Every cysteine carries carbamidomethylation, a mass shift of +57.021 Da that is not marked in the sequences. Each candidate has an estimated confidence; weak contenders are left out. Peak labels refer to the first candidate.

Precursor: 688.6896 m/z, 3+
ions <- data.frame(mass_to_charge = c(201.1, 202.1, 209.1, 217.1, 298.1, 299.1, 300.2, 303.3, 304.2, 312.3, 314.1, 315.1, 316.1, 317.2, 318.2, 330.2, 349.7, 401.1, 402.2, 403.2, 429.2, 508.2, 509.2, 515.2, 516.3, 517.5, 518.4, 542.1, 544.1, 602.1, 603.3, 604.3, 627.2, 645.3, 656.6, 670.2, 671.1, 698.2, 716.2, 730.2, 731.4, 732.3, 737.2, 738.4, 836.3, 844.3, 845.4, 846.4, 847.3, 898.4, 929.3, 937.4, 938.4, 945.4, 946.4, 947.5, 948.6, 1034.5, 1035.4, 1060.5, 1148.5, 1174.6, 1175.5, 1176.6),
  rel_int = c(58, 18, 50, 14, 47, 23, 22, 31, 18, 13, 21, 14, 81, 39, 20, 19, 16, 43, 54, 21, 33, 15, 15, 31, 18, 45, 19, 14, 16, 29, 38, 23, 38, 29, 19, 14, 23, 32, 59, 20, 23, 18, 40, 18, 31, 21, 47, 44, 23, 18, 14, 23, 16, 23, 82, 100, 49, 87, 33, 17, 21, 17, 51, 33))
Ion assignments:
ion	m/z
y8	1034.5
b7	716.2
b2	209.1
y5	737.2
b6-H2O	627.2
y8+i	1035.4
b7-H2O	698.2
y6	836.3
b6	645.3
b17(2+)	945.4
y7	937.4
y9	1148.5
y5+i	738.4
b9-H2O	898.4
b5	544.1
y7+i	938.4
y4(2+)	312.3
Peptide call: HATSFTAVTNPTVNSYK[Butyryl]R
Estimated confidence: 0.80
Neutral mass: 2063.047 Da

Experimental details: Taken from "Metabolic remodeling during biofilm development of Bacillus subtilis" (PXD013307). The material is from Bacillus subtilis subsp. subtilis NCIB 3610 = ATCC 6051 = DSM 10. Sample conditions: strain: NCIB 3610; material: pellicle biofilm cells; time: 28 h. Digestion was done with trypsin. The data were collected using HCD fragmentation. Fragment masses are of low resolution, good to about 0.5 m/z.